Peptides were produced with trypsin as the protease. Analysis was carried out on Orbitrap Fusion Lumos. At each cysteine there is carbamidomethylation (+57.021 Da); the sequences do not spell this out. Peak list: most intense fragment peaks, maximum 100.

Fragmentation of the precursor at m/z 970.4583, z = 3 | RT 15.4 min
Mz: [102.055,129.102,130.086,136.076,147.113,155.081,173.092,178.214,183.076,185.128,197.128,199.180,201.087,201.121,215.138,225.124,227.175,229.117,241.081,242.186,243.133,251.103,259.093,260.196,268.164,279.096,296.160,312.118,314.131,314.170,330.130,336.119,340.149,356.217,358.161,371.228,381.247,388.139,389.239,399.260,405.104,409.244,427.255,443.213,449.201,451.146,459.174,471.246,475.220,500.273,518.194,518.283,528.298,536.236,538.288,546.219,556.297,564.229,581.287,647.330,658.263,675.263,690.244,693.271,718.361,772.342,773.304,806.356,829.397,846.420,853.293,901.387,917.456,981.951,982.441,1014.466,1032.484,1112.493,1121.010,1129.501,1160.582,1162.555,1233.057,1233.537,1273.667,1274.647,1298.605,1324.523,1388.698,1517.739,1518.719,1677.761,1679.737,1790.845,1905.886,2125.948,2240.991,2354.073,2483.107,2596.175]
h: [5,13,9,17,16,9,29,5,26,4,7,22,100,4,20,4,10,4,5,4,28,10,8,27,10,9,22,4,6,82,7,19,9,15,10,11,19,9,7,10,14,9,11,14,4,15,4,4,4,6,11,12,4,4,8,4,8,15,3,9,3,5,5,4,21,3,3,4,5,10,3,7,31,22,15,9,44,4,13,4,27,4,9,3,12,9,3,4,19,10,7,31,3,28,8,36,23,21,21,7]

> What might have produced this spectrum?
1) EALIEIDYGDLCEDLKDAQAEEEIK (near certain)

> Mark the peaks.
y1 +K 147.113, y2 +I 260.196, y3 +E 389.239, y4 +E 518.283, y5 +E 647.330, y6 +A 718.361, y7 +Q 846.420, y8 +A 917.456, y9 +D 1032.484, y10 +K 1160.582, y11 +L 1273.667, y12 +D 1388.698, y13 +E 1517.739, y14 +C 1677.761, y15 +L 1790.845, y16 +D 1905.886, y17^2 +G 981.951, y18 +Y 2125.948, y19 +D 2240.991, y19^2 1121.010, y20 +I 2354.073, y21 +E 2483.107, y22 +I 2596.175, y22^2 1298.605, b2 +EA 201.087, b3 +L 314.170, b4 +I 427.255, b5 +E 556.297, y1-18 129.102, y1-17 130.086, y2-18 242.186, y3-18 371.228, y4-18 500.273, y7-17 829.397, y9-18 1014.466, y19-17^2 1112.493, y21-18^2 1233.057, y21-17^2 1233.537, b2-18 183.076, b3-18 296.160, b4-18 409.244, b5-18 538.288, a1 102.055, a2 173.092, a4 399.260, internal-AL 185.128, internal-LI-28 199.180, internal-ID-28 201.121, internal-IE-28 215.138, internal-IE-18 225.124, internal-LI 227.175, internal-ID 229.117, internal-EE-18 241.081, internal-IE 243.133, internal-DY-28 251.103, internal-EE 259.093, internal-DY 279.096, internal-AEE-18 312.118, internal-AEE 330.130, internal-DYG 336.119, internal-EID-18 340.149, internal-LIE 356.217, internal-EID 358.161, internal-CED 405.104, internal-IDYG 449.201, internal-DYGD 451.146, internal-AEEE 459.174, internal-IEID 471.246, internal-DLCE 518.194, Imm-Y 136.076